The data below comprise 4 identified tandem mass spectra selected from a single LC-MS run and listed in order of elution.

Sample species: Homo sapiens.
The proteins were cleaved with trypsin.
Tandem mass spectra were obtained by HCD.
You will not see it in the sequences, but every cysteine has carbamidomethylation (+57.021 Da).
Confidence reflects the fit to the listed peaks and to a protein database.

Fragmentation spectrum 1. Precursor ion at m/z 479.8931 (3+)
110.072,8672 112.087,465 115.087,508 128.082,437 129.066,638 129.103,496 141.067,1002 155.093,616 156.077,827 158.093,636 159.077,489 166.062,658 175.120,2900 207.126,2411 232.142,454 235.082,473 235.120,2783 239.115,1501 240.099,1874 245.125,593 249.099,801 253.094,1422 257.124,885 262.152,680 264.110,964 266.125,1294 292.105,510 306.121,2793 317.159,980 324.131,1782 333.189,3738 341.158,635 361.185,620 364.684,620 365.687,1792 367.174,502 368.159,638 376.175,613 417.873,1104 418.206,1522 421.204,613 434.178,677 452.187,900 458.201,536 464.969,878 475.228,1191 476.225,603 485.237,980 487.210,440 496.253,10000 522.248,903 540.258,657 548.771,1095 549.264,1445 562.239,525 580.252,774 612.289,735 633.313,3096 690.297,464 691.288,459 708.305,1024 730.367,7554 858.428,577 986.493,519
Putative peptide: ADHQQQPHYASR [firm, 99%]
Peak assignments: 110.072 [H immonium], 112.087 [R-NH3 immonium], 158.093 [y_1-NH3], 159.077 [a_2], 175.120 [y_1], 207.126 [int(PH-CO)], 235.120 [int(PH)], 245.125 [y_2-NH3], 253.094 [int(DH)], 257.124 [int(QQ)], 262.152 [y_2], 266.125 [int(HQ)], 306.121 [b_3-H2O], 317.159 [y_5++], 324.131 [b_3], 333.189 [y_3], 365.687 [y_6++], 417.873 [y_10+++], 418.206 [y_10+++ isotope], 421.204 [y_7-NH3++], 434.178 [b_4-H2O], 452.187 [b_4], 485.237 [y_8-NH3++], 496.253 [y_4], 522.248 [int(HQQQ)], 548.771 [y_9-H2O++], 549.264 [y_9-NH3++], 562.239 [b_5-H2O], 580.252 [b_5], 633.313 [y_5], 690.297 [b_6-H2O], 691.288 [b_6-NH3], 708.305 [b_6], 730.367 [y_6], 858.428 [y_7], 986.493 [y_8]

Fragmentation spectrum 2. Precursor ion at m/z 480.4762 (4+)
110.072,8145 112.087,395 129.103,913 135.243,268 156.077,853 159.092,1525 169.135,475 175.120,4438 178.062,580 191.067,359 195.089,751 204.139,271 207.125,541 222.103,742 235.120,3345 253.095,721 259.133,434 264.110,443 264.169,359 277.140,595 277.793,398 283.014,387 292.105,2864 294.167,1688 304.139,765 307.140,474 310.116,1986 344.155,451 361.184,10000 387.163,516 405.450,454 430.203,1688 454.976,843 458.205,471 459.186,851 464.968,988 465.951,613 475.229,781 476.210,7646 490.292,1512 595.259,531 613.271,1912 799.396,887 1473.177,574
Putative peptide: DGHHRPVPHSWHN[Deamidated]GER [good, 90%]
Peak assignments: 110.072 [H immonium], 112.087 [R-NH3 immonium], 159.092 [W immonium], 175.120 [y_1], 195.089 [int(GH)], 207.125 [int(PH-CO)], 235.120 [int(PH)], 253.095 [int(HN[Deamidated])], 292.105 [b_3-H2O], 294.167 [int(HR)], 307.140 [y_5++], 310.116 [b_3], 344.155 [y_3-NH3], 361.184 [y_3], 458.205 [y_4-H2O], 459.186 [y_4-NH3], 476.210 [y_4], 490.292 [int(HRPV)], 595.259 [y_5-H2O], 613.271 [y_5], 799.396 [b_7]

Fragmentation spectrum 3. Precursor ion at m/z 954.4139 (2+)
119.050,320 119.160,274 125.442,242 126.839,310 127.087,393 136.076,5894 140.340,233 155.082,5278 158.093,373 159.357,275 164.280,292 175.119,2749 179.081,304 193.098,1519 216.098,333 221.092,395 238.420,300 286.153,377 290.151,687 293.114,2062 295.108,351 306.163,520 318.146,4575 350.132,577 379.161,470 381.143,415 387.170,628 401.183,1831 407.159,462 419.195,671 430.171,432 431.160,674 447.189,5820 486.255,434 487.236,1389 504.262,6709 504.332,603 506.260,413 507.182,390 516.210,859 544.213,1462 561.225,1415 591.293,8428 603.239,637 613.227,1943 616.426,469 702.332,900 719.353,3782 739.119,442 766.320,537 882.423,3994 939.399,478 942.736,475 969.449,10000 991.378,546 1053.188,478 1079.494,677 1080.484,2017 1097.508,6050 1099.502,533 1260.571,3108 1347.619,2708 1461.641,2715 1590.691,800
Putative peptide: PGYENSYQSYQSPTMR [firm, 99%]
Peak assignments: 127.087 [a_2], 136.076 [Y immonium], 155.082 [b_2], 158.093 [y_1-NH3], 175.119 [y_1], 193.098 [int(GY-CO)], 216.098 [int(QS)], 221.092 [int(GY)], 290.151 [a_3], 293.114 [int(YE)], 306.163 [y_2], 318.146 [b_3], 379.161 [int(SYQ)], 407.159 [int(YEN)], 419.195 [a_4], 447.189 [b_4], 486.255 [y_4-H2O], 487.236 [y_4-NH3], 504.262 [y_4], 591.293 [y_5], 702.332 [y_6-NH3], 719.353 [y_6], 882.423 [y_7], 969.449 [y_8], 1079.494 [y_9-H2O], 1080.484 [y_9-NH3], 1097.508 [y_9], 1260.571 [y_10], 1461.641 [y_12], 1590.691 [y_13]

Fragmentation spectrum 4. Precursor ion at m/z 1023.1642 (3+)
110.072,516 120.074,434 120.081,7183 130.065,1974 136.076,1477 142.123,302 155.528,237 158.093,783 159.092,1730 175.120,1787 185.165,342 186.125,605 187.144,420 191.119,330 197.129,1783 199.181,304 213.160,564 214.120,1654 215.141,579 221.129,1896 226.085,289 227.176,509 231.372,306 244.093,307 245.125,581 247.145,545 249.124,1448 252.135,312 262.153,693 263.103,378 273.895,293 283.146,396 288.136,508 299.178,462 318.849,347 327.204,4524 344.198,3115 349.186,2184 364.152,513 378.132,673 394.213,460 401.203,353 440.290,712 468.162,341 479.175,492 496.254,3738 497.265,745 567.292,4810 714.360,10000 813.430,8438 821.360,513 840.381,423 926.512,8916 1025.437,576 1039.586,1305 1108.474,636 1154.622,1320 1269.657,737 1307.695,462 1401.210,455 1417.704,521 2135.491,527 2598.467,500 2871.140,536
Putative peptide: LTFYPPHQDYTWTFDDIIVFAFSSR as its M+1 isotope [good, 90%]
Peak assignments: 110.072 [H immonium], 120.081 [F immonium], 136.076 [Y immonium], 158.093 [y_1-NH3], 159.092 [W immonium], 175.120 [y_1], 185.165 [int(IV-CO)], 187.144 [a_2], 197.129 [b_2-H2O], 199.181 [int(II-CO)], 213.160 [int(IV)], 215.141 [b_2], 221.129 [int(TF-CO)], 227.176 [int(II)], 244.093 [int(QD)], 245.125 [y_2-NH3], 247.145 [int(VF)], 249.124 [int(TF)], 262.153 [y_2], 263.103 [int(FD)], 288.136 [int(TW)], 344.198 [b_3-H2O], 349.186 [y_3], 364.152 [int(TFD)], 378.132 [int(FDD)], 496.254 [y_4], 567.292 [y_5], 714.360 [y_6], 813.430 [y_7], 926.512 [y_8], 1154.622 [y_10], 1269.657 [y_11]